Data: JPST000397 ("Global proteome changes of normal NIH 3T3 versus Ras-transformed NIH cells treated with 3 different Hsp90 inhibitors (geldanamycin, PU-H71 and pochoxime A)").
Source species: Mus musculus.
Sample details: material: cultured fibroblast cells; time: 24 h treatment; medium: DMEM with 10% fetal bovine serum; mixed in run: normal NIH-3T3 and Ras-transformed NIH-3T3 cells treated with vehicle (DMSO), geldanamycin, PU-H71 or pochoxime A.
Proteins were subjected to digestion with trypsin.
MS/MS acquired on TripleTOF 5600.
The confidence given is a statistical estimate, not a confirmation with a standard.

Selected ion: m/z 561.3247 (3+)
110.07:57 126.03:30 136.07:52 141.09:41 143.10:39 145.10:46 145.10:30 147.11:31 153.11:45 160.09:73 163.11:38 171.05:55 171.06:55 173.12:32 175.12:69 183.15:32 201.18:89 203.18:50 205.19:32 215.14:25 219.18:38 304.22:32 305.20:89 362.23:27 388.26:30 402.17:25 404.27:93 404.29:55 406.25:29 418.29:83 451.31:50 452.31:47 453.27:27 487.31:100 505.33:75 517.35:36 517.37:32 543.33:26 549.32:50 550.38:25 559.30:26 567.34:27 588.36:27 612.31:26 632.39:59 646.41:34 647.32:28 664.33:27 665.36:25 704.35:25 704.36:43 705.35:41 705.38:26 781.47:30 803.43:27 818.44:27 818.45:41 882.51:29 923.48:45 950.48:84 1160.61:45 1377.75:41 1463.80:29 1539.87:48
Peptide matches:
1. [iTRAQ8plex]-LSPIFRDFLNR, 0.98
Mods: an iTRAQ 8-plex tag on the N-terminus | Elemental formula: C71[13C]7H124N21[15N]O19 | Calculated monoisotopic mass: 1680.9618 Da | Precursor mass error: -5.7 ppm | Intensity explained: 21% | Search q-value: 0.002 | Taxon: Mus musculus | Neutral mass: 1680.952 Da | Order not shown by the fragments: P3-R6, F8-N10
Interpreted peaks:
mz,ion
175.12,y1
418.29,b1
487.31,b2-H2O
505.33,b2
549.32,y4
567.34,b7++
647.32,y5-NH3
664.33,y5
950.48,y7-NH3
1160.61,y9-NH3